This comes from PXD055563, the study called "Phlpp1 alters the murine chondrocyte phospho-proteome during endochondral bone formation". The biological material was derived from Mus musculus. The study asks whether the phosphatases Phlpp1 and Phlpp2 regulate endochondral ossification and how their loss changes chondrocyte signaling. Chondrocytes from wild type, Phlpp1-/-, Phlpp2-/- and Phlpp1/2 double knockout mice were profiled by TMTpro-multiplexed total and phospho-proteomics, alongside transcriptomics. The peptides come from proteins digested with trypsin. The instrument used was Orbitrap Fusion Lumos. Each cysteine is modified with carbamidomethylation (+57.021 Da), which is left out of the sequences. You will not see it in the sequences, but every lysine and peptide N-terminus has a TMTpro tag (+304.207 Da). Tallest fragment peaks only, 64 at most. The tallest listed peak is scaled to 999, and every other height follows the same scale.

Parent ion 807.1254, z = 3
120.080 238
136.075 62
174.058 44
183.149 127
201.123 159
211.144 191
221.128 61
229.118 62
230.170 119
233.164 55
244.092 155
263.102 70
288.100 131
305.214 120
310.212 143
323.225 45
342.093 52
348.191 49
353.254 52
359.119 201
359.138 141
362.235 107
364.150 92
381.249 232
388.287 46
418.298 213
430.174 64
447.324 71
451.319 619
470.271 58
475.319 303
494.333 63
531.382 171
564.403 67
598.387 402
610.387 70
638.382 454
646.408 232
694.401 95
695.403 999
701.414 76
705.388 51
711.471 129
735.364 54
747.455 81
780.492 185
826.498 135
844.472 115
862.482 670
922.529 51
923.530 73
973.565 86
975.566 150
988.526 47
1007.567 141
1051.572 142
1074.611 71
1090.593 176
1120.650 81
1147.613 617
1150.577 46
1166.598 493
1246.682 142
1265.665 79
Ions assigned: 120.08: F immonium | 201.12: internal VT | 229.12: internal LD | 263.10: internal FD | 305.21: whole tag | 348.19: internal VTF | 364.15: internal TFD | 418.30: b1 | 451.32: y1 | 531.38: b2 | 598.39: y2 | 646.41: b3 | 711.47: y3 | 747.46: b4 | 826.50: y4 | 844.47: b5-H2O | 862.48: b5 | 973.57: y5 | 975.57: b6 | 1074.61: y6 | 1090.59: b7 | 1147.61: b8 | 1246.68: b9
Call: LLDTDLDGVVTFDLFK, 99%
PTMs: only the fixed ones; Calculated monoisotopic mass: 2418.3543 Da; Precursor error: +0.0 ppm; Bond coverage: 15 of 15; Species: Mus musculus